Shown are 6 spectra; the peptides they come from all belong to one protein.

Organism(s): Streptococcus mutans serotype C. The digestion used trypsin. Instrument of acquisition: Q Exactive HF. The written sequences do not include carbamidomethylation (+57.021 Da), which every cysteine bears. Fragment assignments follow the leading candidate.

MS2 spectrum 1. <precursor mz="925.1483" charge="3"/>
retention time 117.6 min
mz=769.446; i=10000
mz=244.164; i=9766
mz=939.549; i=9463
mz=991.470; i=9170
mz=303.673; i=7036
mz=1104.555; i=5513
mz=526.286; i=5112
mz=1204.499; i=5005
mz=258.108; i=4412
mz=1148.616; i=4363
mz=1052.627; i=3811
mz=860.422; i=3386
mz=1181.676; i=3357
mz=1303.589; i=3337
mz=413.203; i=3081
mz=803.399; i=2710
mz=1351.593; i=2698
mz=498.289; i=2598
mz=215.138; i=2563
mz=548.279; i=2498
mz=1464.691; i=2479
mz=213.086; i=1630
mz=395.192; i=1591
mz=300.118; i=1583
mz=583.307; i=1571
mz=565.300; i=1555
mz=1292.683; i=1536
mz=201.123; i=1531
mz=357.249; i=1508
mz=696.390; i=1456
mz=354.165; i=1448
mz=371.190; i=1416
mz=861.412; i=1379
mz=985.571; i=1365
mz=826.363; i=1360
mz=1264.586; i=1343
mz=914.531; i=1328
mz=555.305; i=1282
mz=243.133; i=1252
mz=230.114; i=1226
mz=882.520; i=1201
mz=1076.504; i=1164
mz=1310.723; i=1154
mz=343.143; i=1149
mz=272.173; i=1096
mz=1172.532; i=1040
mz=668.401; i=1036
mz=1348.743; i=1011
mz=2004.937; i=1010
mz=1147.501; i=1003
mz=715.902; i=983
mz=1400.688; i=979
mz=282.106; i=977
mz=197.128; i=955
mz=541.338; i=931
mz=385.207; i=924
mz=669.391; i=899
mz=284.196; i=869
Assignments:
mz,ion
244.164,y2
357.249,y3
769.446,y7
882.520,y8
939.549,y9
1052.627,y10
1181.676,y11
803.399,b7
860.422,b8
991.470,b9
1104.555,b10
1264.586,b11
1351.593,b12
1464.691,b13
861.412,b15++
201.123,int SL
213.086,int PD
215.138,int EL-CO
230.114,int QE-CO
243.133,int EL
258.108,int QE
282.106,int PDS-H2O
284.196,int LGL
300.118,int PDS
371.190,int LQE
413.203,int LPDS
526.286,int PDSII
First choice: IRGM(ox)ESLGMICSLQELGLPDSIIPK
Probability: 0.98
Probably co-isolated: SVLEWLSCEVHPFENKPVMIVGASYYDQGTSR [z=4] - y5 548.279, y7 826.363, y10 1147.501, y12 1303.589

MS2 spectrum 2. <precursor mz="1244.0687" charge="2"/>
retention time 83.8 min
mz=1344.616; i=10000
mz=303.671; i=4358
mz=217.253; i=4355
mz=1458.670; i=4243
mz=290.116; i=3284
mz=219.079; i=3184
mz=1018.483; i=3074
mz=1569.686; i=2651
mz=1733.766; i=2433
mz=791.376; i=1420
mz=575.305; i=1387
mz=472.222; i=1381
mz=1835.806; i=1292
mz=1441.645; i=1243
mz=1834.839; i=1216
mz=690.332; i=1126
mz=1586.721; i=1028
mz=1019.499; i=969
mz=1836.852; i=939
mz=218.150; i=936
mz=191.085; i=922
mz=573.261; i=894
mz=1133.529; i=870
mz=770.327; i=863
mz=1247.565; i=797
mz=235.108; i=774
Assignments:
mz,ion
218.150,y2
575.305,y5
690.332,y6
791.376,y7
1133.529,y10
1247.565,y11
1344.616,y12
1458.670,y13
1586.721,y14
1834.839,y16
219.079,b2
290.116,b3
1441.645,y13-NH3
1569.686,y14-NH3
191.085,a2
235.108,int AY
First choice: SMAYSLTFQNPNDNLTDEEVAK
Probability: 0.99

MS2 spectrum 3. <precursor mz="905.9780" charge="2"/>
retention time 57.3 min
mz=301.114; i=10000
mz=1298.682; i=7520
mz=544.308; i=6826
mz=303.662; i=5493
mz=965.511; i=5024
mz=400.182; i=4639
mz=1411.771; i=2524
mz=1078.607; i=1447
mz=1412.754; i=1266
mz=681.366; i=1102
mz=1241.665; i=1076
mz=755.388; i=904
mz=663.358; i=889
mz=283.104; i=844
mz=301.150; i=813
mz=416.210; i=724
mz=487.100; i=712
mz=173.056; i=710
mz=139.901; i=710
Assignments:
mz,ion
544.308,y5
681.366,y6
965.511,y9
1078.607,y10
1241.665,y11
1298.682,y12
1411.771,y13
173.056,b2
301.114,b3
400.182,b4
663.358,y6-H2O
283.104,b3-H2O
301.150,int QTA
First choice: DGQVIGYLGQVHPQTAK
Probability: 0.99

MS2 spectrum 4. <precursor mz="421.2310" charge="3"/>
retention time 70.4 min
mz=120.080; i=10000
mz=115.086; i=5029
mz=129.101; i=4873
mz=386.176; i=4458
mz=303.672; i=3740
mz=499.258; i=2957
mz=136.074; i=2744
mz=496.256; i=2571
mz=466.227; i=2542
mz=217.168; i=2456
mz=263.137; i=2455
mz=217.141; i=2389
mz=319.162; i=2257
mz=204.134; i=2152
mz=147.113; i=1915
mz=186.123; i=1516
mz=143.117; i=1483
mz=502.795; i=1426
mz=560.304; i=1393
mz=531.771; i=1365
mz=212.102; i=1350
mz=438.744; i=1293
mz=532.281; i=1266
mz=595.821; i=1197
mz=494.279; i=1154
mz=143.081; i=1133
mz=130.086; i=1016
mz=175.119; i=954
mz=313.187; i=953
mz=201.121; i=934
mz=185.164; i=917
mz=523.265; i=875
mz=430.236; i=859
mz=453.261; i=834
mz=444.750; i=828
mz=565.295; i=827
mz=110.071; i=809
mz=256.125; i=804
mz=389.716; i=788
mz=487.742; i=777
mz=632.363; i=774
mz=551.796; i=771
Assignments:
mz,ion
147.113,y1
204.134,y2
319.162,y3
466.227,y4
565.295,y5
313.187,b3
129.101,y1-H2O
130.086,y1-NH3
186.123,a2
120.080,Imm-F
First choice: NVVLEAAVFDGK
Probability: 0.99

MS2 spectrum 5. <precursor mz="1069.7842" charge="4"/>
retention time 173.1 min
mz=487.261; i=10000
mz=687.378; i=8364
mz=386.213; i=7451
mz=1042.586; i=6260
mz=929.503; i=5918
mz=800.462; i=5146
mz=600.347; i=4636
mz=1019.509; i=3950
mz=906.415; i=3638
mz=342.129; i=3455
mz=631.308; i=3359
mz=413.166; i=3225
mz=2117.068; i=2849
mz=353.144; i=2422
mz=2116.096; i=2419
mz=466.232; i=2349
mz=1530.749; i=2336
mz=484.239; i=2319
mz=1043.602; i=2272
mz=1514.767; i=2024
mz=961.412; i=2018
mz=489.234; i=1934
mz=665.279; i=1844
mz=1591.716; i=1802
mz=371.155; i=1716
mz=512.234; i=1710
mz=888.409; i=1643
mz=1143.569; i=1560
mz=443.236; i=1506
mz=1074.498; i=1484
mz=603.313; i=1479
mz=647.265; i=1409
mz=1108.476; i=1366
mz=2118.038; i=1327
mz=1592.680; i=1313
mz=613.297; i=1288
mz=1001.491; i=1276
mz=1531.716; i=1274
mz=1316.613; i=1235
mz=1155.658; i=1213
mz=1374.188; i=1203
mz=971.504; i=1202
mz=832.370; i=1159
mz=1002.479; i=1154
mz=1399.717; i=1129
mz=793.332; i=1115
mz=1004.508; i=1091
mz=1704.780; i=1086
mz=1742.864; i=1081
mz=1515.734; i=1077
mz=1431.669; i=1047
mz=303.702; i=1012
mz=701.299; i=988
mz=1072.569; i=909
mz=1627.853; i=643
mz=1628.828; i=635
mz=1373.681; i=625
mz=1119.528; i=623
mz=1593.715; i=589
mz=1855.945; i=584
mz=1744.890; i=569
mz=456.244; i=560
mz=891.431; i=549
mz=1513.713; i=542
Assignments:
mz,ion
386.213,y3
487.261,y4
600.347,y5
687.378,y6
800.462,y7
929.503,y8
1042.586,y9
1155.658,y10
1399.717,y12
1514.767,y13
1627.853,y14
1742.864,y15
1855.945,y16
2116.096,y18
1373.681,y24++
665.279,b6
793.332,b7
906.415,b8
1019.509,b9
1431.669,b13
1530.749,b14
456.244,y8-H2O++
647.265,b6-H2O
888.409,b8-H2O
1001.491,b9-H2O
1002.479,b9-NH3
1513.713,b14-NH3
342.129,int PED
371.155,int PGES
413.166,int PEDA
484.239,int PGESI
489.234,int PYLD
512.234,int PEDAV
631.308,int PGESIF
1374.188,y24++ isotope
First choice: EYSDGIQILPEDAVPGESIFPYLDLDDEIIELSITPNR
Probability: 0.99

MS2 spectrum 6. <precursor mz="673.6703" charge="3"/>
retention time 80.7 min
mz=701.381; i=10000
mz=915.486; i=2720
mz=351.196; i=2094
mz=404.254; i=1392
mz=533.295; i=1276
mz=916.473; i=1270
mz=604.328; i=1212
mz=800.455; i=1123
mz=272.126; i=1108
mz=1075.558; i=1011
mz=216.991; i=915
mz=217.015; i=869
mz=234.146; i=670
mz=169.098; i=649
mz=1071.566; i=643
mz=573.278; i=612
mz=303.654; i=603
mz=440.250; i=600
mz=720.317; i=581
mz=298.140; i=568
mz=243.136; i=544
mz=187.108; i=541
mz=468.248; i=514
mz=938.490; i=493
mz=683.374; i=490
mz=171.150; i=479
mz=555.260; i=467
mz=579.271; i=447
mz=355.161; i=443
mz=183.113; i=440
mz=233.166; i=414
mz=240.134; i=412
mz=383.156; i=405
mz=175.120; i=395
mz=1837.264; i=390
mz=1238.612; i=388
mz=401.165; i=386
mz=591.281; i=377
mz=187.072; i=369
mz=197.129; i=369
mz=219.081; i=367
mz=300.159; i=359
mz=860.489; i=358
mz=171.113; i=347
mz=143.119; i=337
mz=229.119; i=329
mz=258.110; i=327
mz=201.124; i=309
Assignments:
mz,ion
234.146,y2
404.254,y4
533.295,y5
604.328,y6
701.381,y7
351.196,y7++
800.455,y8
915.486,y9
1071.566,y11
219.081,b2
591.281,b6
720.317,b7
683.374,y7-H2O
573.278,b6-H2O
143.119,int GI-CO
169.098,int PA
171.113,int GI
183.113,int LS-H2O
187.072,int EG
197.129,int VP
201.124,int LS
229.119,int EV
243.136,int IE
258.110,int AEG
272.126,int GVD
298.140,int PAE
300.159,int GIE
355.161,int PAEG
468.248,int PAEGL
First choice: MSTTGIEVEGVDVPAEGLSK
Probability: 0.99

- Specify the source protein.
  Phenylalanine--tRNA ligase beta subunit (pheT, Q8CWX2).

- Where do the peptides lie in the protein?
  MSTTGIEVEGVDVPAEGLSK (25-44), IRGMESLGMICSLQELGLPDSIIPK (109-133), EYSDGIQILPEDAVPGESIFPYLDLDDEIIELSITPNR (134-171), NVVLEAAVFDGK (336-347), DGQVIGYLGQVHPQTAK (661-677), SMAYSLTFQNPNDNLTDEEVAK (762-783).

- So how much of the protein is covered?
  Together they cover 134 out of 801 residues (17%).